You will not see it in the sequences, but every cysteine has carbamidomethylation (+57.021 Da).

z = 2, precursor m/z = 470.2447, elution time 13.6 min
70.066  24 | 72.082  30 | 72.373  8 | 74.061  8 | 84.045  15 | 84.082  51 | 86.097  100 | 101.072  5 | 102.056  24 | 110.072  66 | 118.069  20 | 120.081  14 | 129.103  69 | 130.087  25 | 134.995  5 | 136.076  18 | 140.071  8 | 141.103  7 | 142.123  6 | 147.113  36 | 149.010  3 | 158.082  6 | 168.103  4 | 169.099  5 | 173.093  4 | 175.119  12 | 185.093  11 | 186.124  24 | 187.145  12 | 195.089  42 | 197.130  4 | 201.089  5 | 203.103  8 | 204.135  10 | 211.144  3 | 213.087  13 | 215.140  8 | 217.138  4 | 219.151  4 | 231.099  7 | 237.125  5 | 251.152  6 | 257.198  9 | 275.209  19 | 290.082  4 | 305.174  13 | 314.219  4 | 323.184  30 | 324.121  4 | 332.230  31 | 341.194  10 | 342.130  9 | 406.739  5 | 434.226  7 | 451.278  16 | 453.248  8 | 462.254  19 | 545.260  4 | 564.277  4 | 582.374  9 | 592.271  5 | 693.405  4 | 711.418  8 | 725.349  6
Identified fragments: 147.113 y1 +K | 204.135 y2 +G | 434.226 y4 +TE | 725.349 y6 +YQ | 215.140 b2 +IT | 129.103 y1-H2O | 130.087 y1-NH3 | 186.124 y2-H2O | 545.260 y5-NH3 | 197.130 b2-H2O | 187.145 a2 | 74.061 immonium T | 84.045 immonium E-H2O | 84.082 immonium K-NH3 | 86.097 immonium L/I | 101.072 immonium Q | 102.056 immonium E | 136.076 immonium Y
Best match: ITYQTEGK
Assignment confidence: high
Elemental formula: C41H66N10O15; Calculated mass: 938.4709 Da; Precursor mass error: +4.2 ppm; From protein: Uncharacterized protein (KsCSTR_28500, A0A2C9CKI2); Protein positions: 76-83; Neutral mass: 938.475 Da

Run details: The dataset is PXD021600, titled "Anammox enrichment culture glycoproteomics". Species in the dataset: Candidatus Kuenenia stuttgartensis and Candidatus Brocadia sapporoensis. Protein digestion was performed with trypsin. Instrument used: Q Exactive. Fragmentation used: HCD.